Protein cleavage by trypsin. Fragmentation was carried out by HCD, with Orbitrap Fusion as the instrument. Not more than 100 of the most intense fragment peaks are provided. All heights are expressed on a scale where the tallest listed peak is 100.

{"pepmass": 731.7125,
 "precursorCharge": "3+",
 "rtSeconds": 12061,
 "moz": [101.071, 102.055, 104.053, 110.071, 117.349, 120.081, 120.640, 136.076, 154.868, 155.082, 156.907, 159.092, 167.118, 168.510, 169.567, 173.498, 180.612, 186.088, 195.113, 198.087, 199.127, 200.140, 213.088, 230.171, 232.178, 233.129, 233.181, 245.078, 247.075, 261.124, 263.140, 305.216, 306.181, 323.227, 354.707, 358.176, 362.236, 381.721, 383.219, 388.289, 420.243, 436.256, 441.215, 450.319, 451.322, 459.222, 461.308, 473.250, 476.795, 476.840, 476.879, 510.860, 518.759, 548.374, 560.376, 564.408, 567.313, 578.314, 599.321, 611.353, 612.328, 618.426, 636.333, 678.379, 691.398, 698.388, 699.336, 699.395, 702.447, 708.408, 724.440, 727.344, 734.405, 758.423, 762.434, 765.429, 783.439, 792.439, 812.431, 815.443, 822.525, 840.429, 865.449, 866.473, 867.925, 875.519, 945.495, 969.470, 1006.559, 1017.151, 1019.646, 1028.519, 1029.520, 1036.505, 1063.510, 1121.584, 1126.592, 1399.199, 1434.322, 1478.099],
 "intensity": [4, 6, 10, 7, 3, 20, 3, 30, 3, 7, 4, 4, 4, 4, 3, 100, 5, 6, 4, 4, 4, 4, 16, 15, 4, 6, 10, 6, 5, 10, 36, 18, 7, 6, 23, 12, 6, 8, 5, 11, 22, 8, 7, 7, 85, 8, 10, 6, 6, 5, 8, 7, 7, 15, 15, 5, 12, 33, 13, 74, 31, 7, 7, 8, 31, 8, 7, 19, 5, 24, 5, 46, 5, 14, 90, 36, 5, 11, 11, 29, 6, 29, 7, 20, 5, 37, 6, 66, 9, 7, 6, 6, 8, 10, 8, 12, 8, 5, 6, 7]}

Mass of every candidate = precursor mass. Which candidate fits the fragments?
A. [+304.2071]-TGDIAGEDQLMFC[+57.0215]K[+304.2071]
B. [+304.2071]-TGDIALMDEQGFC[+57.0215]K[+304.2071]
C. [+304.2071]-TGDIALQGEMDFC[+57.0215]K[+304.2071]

(B)

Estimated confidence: 99%
Interpreted peaks:
y1: 451.32
y2: 611.35
y2^2+: 306.18
y3: 758.42
y4: 815.44
b3: 578.31
b4: 691.40
b5: 762.43
b6: 875.52
b7: 1006.56
b8: 1121.58
imm(Q): 101.07
imm(E): 102.06
imm(M): 104.05
imm(F): 120.08
intact tag: 305.22